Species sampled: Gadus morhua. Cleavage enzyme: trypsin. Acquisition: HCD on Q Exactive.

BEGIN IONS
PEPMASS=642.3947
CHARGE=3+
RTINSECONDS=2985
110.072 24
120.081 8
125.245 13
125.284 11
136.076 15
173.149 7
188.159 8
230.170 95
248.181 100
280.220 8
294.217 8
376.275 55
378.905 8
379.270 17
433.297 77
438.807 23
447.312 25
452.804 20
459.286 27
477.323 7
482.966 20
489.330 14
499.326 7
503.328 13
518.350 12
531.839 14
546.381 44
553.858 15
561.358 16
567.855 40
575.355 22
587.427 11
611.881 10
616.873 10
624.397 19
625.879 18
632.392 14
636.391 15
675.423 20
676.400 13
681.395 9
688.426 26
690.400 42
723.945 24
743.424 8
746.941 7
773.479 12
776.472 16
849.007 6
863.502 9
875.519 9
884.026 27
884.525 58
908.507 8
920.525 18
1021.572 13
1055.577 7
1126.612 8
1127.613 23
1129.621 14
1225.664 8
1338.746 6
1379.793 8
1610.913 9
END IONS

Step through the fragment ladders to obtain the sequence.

In neutral form, the 3+ precursor at m/z 642.3947 has a mass of 1924.162 Da.

y-ion series, C-terminus onward, starting at 19.018 (water plus a proton):
y1 376.275: +357.257 = K(+229.16)
y2 433.297: +57.022 = G
y3 546.381: +113.084 = L/I
y4 675.423: +129.042 = E
y5 776.472: +101.049 = T
y6 863.502: +87.030 = S
y7 920.525: +57.023 = G
y8 1021.572: +101.047 = T
y10 1225.664: +204.092 = perhaps F + G (order unknown)
y11 1338.746: +113.082 = L/I
Last y ion to whole peptide (MH+): 586.42 = K(+229.16) with the terminal +229.16

From a start of one proton (1.007), the b ions read from the N-terminal end:
b1 587.427: +586.420 = K(+229.16) with the terminal +229.16
b? 1379.793: +792.366 = an unread stretch
Whole peptide (MH+, less water) minus the last b ion: 527.37 = an unread stretch

That gives [+229.1629]-K[+229.1629]L(204.092 Da)TGSTELGK[+229.1629]; these steps do not settle the rest. L = Leu or Ile.

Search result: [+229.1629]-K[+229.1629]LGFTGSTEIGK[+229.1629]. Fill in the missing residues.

204.092: GF, 204.090 by calculation
Whole peptide: calculated 1924.160 Da, measured 1924.162.

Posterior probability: 99%
Peak assignments:
* 376.275 = y1
* 433.297 = y2
* 546.381 = y3
* 675.423 = y4
* 776.472 = y5
* 863.502 = y6
* 920.525 = y7
* 1021.572 = y8
* 1225.664 = y10
* 1338.746 = y11
* 587.427 = b1
* 294.217 = b1(2+)
* 379.270 = b3(2+)
* 452.804 = b4(2+)
* 503.328 = b5(2+)
* 531.839 = b6(2+)
* 575.355 = b7(2+)
* 625.879 = b8(2+)
* 1379.793 = b9
* 690.400 = b9(2+)
* 746.941 = b10(2+)
* 616.873 = b8-H2O(2+)
* 681.395 = b9-H2O(2+)
* 636.391 = p-H2O(3+)
* 120.081 = imm. F
* 230.170 = intact tag